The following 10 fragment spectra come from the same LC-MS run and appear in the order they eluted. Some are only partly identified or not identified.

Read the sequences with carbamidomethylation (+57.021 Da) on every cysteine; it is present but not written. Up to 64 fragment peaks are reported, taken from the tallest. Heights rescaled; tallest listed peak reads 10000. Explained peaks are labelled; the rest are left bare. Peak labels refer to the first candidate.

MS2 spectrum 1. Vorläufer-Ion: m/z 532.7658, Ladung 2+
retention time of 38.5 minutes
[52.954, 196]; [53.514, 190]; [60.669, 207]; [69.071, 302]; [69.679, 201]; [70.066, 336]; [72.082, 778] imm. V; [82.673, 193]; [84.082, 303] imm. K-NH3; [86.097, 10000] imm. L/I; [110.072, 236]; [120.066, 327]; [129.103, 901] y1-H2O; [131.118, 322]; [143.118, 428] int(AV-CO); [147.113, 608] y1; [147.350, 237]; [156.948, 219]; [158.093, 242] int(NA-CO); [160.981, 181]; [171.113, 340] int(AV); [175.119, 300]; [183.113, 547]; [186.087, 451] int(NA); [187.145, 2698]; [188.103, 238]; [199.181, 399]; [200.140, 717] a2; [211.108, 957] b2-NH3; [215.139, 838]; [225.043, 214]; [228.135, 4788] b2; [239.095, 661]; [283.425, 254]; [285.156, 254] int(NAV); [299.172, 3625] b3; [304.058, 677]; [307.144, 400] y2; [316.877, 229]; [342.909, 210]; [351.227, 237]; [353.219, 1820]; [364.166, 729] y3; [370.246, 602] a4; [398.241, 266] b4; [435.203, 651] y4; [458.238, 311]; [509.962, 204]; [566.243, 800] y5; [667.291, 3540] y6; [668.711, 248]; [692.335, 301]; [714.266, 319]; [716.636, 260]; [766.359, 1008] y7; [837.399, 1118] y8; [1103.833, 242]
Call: INAVTMAGCK
Confidence in the match: 0.99

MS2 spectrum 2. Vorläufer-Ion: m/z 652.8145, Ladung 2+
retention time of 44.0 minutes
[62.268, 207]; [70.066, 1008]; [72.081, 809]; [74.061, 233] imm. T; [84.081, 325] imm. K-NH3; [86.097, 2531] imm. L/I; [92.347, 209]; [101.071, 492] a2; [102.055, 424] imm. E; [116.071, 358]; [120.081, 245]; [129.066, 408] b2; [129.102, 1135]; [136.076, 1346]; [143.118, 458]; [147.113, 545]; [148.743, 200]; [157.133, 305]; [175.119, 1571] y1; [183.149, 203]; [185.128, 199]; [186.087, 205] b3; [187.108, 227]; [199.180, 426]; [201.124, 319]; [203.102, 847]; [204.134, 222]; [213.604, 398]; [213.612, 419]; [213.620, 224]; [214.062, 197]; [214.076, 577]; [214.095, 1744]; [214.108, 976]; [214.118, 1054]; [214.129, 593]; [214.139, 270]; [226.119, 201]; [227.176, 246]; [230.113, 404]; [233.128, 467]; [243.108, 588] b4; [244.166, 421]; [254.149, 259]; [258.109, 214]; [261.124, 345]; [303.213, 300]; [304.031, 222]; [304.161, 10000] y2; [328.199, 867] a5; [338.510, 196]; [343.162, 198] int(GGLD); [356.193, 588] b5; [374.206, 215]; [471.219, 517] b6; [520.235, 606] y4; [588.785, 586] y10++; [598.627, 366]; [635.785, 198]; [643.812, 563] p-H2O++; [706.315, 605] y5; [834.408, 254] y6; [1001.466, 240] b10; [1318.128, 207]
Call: GAGGLDKWTDER
Confidence in the match: 0.99

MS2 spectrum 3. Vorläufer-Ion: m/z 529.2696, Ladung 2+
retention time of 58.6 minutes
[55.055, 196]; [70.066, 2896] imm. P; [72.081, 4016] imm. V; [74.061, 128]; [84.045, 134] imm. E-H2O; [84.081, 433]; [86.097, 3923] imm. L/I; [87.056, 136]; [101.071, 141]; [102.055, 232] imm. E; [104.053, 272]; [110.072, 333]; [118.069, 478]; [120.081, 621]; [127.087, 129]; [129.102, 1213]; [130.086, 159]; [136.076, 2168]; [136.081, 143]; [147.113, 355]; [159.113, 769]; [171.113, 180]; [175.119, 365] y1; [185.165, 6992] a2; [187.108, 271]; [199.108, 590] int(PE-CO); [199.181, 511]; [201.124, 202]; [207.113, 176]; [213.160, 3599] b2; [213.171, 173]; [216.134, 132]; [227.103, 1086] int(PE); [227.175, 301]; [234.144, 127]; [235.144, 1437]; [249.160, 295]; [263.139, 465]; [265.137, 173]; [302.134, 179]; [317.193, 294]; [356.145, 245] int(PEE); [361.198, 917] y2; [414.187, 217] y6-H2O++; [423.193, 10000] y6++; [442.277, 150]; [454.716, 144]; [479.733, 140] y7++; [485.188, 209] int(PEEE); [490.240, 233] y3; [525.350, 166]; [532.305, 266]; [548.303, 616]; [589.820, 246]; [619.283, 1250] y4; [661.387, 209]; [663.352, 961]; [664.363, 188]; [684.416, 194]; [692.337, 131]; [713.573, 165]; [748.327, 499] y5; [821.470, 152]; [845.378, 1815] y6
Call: VLPEEEWR
Confidence in the match: 0.99

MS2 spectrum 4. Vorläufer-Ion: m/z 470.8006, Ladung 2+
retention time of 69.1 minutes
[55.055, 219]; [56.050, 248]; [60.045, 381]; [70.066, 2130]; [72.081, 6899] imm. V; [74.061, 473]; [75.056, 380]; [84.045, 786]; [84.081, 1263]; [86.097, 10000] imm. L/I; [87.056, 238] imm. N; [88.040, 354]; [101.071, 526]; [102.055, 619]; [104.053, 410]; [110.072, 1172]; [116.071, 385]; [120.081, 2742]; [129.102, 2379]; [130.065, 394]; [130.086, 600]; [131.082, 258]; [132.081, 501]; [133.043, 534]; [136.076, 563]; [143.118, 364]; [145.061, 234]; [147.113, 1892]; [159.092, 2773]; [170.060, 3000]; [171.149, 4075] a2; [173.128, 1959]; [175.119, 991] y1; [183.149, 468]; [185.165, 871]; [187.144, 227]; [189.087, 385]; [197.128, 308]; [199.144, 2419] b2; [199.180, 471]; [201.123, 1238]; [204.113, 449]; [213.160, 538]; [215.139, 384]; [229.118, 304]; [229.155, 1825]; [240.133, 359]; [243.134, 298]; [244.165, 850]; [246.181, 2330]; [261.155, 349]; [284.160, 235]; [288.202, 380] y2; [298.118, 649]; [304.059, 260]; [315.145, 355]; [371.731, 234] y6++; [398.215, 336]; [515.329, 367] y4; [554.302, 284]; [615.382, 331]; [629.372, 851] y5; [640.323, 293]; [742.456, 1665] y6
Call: VVLNNILR
Confidence in the match: 0.99

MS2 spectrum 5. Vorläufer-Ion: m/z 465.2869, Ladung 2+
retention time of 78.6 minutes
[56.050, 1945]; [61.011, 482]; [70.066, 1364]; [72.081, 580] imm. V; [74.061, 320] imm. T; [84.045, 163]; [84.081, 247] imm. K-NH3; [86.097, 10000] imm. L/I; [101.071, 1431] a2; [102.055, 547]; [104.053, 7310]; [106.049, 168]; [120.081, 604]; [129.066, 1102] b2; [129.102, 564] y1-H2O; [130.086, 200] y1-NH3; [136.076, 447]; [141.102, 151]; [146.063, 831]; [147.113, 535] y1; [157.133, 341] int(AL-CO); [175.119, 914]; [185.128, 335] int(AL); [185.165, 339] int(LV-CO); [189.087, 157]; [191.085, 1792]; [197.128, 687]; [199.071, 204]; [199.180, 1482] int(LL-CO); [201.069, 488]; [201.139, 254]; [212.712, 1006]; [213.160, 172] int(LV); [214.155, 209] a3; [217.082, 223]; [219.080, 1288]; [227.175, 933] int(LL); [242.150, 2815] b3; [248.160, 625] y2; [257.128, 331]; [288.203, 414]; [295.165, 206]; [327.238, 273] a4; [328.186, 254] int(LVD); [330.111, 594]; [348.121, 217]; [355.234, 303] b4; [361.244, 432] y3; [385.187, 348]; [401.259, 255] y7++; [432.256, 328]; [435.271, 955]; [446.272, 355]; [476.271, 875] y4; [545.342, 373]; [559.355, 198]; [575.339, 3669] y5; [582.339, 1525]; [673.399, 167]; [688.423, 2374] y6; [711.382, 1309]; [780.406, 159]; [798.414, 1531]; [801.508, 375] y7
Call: GALLVDLTK
Confidence in the match: 0.99
Probably mixed in: MSEFFLR/2 at m/z 465.23, with 175.119: y1; 219.080: b2; 288.203: y2; 348.121: b3; 435.271: y3; 582.339: y4; 711.382: y5; 798.414: y6

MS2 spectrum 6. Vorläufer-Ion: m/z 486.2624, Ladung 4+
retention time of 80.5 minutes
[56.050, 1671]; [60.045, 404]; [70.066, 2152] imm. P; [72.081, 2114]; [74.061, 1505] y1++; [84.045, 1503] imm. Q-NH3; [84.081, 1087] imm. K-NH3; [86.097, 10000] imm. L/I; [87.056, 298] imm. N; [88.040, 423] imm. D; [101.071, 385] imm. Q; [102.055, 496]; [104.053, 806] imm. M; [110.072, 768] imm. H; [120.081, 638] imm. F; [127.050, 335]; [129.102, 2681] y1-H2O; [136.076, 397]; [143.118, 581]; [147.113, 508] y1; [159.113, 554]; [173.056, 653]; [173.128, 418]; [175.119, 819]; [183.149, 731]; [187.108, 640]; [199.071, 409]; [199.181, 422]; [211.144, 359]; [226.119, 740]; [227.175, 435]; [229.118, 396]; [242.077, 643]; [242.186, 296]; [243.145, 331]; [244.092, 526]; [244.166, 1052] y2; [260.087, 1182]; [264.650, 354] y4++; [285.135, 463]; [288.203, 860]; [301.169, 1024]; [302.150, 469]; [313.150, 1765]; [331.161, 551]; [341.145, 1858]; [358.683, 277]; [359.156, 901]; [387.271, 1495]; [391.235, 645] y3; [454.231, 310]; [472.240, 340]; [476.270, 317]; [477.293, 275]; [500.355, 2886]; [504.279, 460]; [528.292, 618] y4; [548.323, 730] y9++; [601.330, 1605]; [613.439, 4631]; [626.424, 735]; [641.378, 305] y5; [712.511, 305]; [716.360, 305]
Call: M(+15.99)TDQINKPIMLIHFPK
Confidence in the match: 0.70
Also possible: MTDQINKPIM(+15.99)LIHFPK (confidence 0.20)
Too few site-determining ions to place the modification firmly.

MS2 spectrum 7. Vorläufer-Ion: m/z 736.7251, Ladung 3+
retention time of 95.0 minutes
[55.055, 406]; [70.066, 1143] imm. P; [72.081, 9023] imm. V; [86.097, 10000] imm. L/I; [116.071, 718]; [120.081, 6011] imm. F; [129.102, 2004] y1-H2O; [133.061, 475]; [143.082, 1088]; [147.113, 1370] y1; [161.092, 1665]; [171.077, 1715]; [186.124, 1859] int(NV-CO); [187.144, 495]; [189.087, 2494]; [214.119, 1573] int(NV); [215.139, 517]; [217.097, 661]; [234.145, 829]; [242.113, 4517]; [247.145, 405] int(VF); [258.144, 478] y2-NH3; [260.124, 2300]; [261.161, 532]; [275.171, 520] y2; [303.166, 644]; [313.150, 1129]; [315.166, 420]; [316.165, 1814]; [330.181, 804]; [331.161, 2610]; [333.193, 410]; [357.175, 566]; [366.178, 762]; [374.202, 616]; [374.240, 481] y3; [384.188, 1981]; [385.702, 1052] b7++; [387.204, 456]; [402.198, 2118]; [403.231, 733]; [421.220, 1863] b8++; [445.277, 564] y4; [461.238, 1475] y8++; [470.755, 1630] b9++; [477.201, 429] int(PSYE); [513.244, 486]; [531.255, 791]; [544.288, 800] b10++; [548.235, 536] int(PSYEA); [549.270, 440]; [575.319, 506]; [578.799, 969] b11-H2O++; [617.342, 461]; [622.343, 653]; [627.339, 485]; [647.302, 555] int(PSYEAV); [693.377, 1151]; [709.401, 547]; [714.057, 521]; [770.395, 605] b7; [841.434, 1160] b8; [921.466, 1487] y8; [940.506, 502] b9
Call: RPTAMNVAVFSLPSYEAVQK
Confidence in the match: 0.90
Probably mixed in: STAAAFLEGKPNITLASSTISK/3 at m/z 736.40, with 189.087: b2; 234.145: y2; 260.124: b3; 331.161: b4; 402.198: b5; 549.270: b6; 622.343: y6; 693.377: y7

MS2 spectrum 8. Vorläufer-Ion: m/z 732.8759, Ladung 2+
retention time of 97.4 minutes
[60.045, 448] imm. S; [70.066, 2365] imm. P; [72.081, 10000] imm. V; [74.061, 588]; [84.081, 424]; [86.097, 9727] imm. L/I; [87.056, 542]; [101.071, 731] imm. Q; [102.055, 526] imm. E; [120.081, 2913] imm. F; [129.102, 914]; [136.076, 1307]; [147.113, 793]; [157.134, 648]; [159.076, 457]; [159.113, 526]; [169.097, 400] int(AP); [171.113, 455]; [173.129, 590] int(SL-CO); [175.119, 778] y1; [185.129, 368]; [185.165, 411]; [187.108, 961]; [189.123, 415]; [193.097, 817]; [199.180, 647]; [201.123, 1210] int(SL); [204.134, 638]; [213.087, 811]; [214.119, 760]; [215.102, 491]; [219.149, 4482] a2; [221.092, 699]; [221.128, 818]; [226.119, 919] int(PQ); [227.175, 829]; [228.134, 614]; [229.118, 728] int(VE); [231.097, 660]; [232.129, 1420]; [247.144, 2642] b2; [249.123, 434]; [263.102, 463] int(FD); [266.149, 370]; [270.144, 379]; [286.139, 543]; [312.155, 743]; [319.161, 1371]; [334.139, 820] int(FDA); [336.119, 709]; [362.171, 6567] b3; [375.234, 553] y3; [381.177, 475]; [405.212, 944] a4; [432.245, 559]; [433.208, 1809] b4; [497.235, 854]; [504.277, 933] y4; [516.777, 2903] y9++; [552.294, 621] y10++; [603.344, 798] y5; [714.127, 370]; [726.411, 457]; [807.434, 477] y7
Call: VFDAPQGFVESLR
Confidence in the match: 0.99

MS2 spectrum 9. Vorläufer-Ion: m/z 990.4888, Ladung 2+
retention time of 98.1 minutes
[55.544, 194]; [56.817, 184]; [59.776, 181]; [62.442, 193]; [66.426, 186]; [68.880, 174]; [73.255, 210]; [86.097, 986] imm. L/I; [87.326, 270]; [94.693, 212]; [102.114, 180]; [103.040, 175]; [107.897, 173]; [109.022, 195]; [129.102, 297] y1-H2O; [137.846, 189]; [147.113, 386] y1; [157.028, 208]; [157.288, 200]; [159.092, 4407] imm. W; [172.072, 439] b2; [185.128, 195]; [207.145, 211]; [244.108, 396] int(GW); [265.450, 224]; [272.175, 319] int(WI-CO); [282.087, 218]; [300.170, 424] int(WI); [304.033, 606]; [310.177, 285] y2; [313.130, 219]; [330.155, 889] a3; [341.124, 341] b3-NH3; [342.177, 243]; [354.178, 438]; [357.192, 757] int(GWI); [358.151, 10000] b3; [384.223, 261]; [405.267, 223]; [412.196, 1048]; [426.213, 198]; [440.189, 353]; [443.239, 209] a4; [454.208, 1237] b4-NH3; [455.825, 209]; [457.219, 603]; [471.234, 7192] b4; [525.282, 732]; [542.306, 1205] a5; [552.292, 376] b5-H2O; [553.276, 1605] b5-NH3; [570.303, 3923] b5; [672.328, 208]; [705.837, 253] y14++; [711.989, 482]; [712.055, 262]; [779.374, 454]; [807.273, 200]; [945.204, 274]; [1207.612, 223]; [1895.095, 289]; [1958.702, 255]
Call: NGWIVPSGDSAAVSDTLYK
Confidence in the match: 0.90

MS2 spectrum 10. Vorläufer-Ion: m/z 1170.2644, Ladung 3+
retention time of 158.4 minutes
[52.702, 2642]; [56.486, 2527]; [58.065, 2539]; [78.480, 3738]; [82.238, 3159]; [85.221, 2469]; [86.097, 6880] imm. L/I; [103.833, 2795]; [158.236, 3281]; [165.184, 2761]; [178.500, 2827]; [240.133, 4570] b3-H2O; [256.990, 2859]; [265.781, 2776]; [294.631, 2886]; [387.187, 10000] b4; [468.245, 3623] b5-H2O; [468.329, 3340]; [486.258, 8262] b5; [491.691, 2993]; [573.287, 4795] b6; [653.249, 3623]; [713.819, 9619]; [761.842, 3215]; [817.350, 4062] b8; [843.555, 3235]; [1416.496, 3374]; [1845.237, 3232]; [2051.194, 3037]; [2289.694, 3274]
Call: GSLEVSDEPGSLADVAPTILDILGLPKPEEM(+15.99)SGR
Confidence in the match: 0.60

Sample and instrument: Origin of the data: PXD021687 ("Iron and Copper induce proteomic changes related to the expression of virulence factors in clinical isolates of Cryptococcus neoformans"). The biological source of the sample is Cryptococcus neoformans VNI. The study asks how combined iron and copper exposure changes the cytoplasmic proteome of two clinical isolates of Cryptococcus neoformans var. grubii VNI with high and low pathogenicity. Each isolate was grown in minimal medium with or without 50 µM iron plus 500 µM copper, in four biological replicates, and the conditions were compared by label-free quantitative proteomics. For digestion, trypsin was used. These spectra were measured on Q Exactive HF.